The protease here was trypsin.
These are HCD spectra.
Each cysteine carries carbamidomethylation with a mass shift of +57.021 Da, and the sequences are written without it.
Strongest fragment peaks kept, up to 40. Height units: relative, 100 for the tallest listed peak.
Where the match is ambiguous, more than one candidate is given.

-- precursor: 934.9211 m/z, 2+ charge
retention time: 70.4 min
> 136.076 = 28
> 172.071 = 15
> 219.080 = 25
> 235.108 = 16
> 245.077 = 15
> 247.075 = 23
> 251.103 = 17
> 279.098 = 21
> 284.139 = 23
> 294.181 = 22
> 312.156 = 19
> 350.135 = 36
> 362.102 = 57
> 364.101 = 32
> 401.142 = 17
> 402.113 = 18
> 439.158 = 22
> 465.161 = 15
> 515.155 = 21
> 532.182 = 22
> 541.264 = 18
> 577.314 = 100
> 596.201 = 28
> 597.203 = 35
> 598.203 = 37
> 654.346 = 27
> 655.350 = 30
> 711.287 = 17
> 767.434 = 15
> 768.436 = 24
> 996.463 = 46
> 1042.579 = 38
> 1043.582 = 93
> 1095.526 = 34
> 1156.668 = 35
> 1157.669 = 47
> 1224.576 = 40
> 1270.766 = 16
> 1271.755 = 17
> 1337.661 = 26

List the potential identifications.
#1 NGDNMLEVSSNMPWFK 99%

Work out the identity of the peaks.
b2 (172.071) | y2 (294.181) | b4 (401.142) | b5-NH3 (515.155) | b5 (532.182) | y4 (577.314) | y8 (996.463) | y9 (1095.526) | y10 (1224.576) | y11 (1337.661)

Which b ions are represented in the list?
b2, b4 and b5.